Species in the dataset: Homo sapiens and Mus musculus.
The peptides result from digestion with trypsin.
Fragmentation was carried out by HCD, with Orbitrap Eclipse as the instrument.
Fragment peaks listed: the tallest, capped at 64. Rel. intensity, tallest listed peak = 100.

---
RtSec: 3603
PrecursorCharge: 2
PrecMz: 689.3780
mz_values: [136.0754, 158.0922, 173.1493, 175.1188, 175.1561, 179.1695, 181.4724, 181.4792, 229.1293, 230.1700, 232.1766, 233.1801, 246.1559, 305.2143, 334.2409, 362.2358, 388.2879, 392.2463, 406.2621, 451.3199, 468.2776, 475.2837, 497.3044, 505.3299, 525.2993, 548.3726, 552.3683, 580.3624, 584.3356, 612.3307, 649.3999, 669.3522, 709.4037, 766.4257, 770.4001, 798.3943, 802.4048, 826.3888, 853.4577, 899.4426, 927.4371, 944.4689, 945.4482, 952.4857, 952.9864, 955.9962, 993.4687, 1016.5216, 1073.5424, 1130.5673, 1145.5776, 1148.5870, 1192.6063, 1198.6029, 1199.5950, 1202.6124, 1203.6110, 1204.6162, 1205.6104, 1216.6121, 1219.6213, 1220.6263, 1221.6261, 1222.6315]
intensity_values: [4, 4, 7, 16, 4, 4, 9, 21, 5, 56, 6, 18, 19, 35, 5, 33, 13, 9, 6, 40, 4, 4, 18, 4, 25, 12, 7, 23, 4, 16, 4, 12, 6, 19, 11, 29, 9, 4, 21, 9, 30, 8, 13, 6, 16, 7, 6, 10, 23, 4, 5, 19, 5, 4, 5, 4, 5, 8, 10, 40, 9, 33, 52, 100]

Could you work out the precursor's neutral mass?
1376.741 Da, where the mass equals 2 times (m/z − 1.00728).

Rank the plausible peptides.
{"[TMTpro]-GYSGEEK[TMTpro]": 0.99}

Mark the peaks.
imm(Y) 136.0754, cleaved tag 305.2143, a1 334.2409, b1 362.2358, y1 451.3199, a2 497.3044, b2 525.2993, y2 580.3624, a3 584.3356, b3 612.3307, b4 669.3522, y3 709.4037, y4 766.4257, a5 770.4001, b5 798.3943, y5 853.4577, a6 899.4426, b6 927.4371, y6 1016.5216

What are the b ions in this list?
b1, b2, b3, b4, b5 and b6.